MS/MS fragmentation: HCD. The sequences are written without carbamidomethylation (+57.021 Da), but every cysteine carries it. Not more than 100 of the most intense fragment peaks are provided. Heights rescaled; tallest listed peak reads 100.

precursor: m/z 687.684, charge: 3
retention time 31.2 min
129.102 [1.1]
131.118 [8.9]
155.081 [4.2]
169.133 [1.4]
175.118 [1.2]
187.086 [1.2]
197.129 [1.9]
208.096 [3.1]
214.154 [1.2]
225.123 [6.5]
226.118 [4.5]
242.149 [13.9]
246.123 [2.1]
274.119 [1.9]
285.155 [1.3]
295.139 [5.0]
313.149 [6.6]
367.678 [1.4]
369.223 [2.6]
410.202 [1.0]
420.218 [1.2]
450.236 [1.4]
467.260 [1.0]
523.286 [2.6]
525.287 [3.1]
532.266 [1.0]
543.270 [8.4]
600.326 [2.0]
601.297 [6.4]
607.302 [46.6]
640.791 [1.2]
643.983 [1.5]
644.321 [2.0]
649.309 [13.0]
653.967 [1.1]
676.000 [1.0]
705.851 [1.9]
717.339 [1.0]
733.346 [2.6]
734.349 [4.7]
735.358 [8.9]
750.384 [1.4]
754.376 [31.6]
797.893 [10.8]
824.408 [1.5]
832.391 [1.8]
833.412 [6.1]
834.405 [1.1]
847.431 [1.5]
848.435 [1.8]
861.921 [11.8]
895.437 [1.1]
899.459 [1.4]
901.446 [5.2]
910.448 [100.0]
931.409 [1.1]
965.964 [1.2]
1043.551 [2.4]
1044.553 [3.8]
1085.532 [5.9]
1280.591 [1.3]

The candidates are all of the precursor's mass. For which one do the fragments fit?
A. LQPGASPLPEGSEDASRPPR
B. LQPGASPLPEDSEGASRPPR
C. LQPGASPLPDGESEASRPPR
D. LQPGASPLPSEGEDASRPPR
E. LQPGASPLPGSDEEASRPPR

Which one? C, LQPGASPLPDGESEASRPPR. Counting the matched b and y ions gives 12 for A, 12 for B, 16 for C, 12 for D and 12 for E.

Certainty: 0.99
Annotated peaks:
  175.118 y1
  369.223 y3
  899.459 y8
  450.236 y8²⁺
  1085.532 y10
  543.270 y10²⁺
  649.309 y12²⁺
  705.851 y13²⁺
  754.376 y14²⁺
  797.893 y15²⁺
  833.412 y16²⁺
  861.921 y17²⁺
  910.448 y18²⁺
  607.302 y18³⁺
  242.149 b2
  467.260 b5
  895.437 b18²⁺
  1280.591 y12-NH3
  640.791 y12-NH3²⁺
  824.408 y16-H2O²⁺
  901.446 y18-H2O²⁺
  965.964 y19-NH3²⁺
  225.123 b2-NH3
  214.154 a2
  155.081 internal-PG
  226.118 internal-QP
  313.149 internal-PGAS
  410.202 internal-PGASP
  523.286 internal-PGASPL